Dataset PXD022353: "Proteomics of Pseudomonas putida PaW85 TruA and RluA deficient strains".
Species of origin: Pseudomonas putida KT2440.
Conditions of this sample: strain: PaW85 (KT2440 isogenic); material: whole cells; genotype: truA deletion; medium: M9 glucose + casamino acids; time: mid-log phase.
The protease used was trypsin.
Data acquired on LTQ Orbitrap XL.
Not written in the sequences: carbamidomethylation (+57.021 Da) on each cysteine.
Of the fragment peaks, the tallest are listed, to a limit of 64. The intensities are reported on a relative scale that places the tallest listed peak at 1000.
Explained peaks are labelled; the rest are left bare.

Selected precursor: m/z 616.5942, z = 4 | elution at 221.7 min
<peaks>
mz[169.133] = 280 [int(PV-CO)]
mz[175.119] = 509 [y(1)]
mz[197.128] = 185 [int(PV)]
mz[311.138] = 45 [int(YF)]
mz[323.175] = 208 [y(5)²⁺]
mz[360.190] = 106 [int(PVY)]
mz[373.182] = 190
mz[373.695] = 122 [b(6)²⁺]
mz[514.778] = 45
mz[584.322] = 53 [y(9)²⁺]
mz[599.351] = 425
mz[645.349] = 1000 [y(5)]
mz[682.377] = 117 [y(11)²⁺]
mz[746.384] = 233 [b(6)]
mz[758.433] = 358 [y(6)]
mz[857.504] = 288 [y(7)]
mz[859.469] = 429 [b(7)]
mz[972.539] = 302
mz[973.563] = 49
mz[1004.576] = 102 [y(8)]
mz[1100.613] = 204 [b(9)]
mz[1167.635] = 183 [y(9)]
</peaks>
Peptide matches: {"TPYRIDILQPVYFVLPNMKR": "99%"}
Modifications: none
Molecular formula: C116H183N29O28S
Theoretical neutral mass: 2462.3508 Da
Error: -1.3 ppm
Explained intensity: 81%
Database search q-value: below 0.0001
Protein: Phenylalanine-4-hydroxylase (phhA, Q88EH3)
Organism: Pseudomonas putida
Observed mass: 2462.348 Da